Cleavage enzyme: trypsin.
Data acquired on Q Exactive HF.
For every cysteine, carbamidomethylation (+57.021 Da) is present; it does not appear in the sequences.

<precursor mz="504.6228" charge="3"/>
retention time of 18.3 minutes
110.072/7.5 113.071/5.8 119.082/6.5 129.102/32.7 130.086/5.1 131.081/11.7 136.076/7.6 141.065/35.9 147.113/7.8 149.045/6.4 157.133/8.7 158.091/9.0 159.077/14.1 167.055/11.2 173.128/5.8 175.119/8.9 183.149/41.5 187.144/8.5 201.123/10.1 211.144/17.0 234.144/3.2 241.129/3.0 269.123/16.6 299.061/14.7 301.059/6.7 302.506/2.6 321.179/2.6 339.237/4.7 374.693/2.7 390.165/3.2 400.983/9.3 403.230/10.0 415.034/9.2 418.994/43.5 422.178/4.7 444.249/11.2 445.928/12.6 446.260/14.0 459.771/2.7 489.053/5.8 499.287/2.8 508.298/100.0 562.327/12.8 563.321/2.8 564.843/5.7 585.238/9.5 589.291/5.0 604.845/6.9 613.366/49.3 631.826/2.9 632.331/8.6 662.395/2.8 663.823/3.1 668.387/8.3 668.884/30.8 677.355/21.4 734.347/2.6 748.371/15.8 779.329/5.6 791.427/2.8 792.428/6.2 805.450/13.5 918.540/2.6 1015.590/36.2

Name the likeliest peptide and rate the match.
GTQPIPLKDGTTRK
Reliability: firm

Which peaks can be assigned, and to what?
y9²⁺ 508.298
y11²⁺ 613.366
internal-PI-CO 183.149
y9 1015.590
b2-H2O 141.065
y1-H2O 129.102
y12-NH3²⁺ 668.884
y6 677.355
internal-PI 211.144
b3-H2O 269.123
b2 159.077
y7 805.450
y5 562.327
a2 131.081
y7²⁺ 403.230
y12-H2O²⁺ 668.387
y1 147.113
y10²⁺ 564.843
y1-NH3 130.086
internal-PLK 339.237
y9-H2O²⁺ 499.287
y8²⁺ 459.771
y8 918.540